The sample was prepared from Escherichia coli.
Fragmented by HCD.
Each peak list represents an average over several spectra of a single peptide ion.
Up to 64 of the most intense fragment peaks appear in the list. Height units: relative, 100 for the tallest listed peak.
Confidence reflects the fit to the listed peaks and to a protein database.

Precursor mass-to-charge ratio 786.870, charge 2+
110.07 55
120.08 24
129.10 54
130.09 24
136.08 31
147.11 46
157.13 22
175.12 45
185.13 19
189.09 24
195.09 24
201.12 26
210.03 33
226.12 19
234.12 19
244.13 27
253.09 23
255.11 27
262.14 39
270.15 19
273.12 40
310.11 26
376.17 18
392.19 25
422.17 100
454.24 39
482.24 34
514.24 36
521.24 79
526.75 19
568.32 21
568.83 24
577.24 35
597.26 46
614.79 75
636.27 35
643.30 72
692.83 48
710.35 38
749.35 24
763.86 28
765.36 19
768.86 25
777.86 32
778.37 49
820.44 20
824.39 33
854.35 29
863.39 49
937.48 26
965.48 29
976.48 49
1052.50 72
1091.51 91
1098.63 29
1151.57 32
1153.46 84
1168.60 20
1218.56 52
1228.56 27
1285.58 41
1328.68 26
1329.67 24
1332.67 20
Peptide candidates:
* STVGHDLNLDVC[Carbamidomethyl]S[Formyl]K - 99%
PTMs: carbamidomethylation on C12 and formylation on S13
Theoretical neutral mass: 1571.7250 Da
Share of listed intensity explained: 64%
Backbone bonds with an ion: 12 of 13
From protein: Large ribosomal subunit protein bL31 (rpmE, P0A7M9)
Position in protein: 26-39
Residues the ladder does not order: S1-T2
Labelled peaks: y3+ (422.17); y9+ (1091.51); y4+ (521.24); y10++ (614.79); b10+ (1052.50); y11++ (643.30); immonium H (110.07); y1-H2O+ (129.10); y7+ (863.39); p-NH3++ (778.37); y8+ (976.48); y12++ (692.83); y1+ (147.11); b6+ (597.26); y11+ (1285.58); y2+ (262.14); a5+ (454.24); b7+ (710.35); y5+ (636.27); b5+ (482.24); b8+ (824.39); b11+ (1151.57); p-H2O++ (777.86); y2-H2O+ (244.13); y10+ (1228.56); b9+ (937.48); internal TV (201.12); internal GHD (310.11); y1-NH3+ (130.09); y6+ (749.35); internal GH (195.09); b2+ (189.09); internal HD (253.09); b3-H2O+ (270.15); b10++ (526.75)